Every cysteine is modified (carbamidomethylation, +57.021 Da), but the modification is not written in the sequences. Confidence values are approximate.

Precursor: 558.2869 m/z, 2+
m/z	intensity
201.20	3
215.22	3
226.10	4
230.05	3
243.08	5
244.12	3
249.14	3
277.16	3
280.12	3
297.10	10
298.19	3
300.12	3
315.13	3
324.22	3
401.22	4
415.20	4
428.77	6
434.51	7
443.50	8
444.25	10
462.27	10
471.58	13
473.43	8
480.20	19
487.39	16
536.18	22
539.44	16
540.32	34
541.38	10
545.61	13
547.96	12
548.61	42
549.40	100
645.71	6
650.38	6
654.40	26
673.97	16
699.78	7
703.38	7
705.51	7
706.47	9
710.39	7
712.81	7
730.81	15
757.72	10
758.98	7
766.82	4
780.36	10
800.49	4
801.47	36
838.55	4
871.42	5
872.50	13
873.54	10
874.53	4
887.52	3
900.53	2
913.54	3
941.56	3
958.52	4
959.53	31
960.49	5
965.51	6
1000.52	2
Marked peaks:
* 801.47 = y6
* 959.53 = y8
* 654.40 = y5
* 480.20 = y8 2+
* 872.50 = y7
* 462.27 = b5
* 444.25 = b5-H2O
* 297.10 = b4-H2O
* 650.38 = b7
* 965.51 = b9
* 960.49 = y8 iso1
* 401.22 = y6 2+
* 226.10 = b3-H2O
* 315.13 = b4
* 280.12 = y2
* 941.56 = y8-H2O
Sequence: GVSAFSTWEK[+4.0251]
Assignment confidence: 0.99
Mods: a SILAC label on K10
Molecular formula: C51H70[2H]4N12O16
Monoisotopic mass: 1114.5597 Da
Precursor error: -0.4 ppm
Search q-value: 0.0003

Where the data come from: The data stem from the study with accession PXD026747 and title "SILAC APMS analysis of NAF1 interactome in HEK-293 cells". Species: Homo sapiens. Sample conditions: strain: Flp-In T-REx 293; material: cells; time: 3 h induction. Peptides were produced with trypsin as the protease. MS used: LTQ Orbitrap Elite. Fragment masses are of low resolution, good to about 0.5 m/z.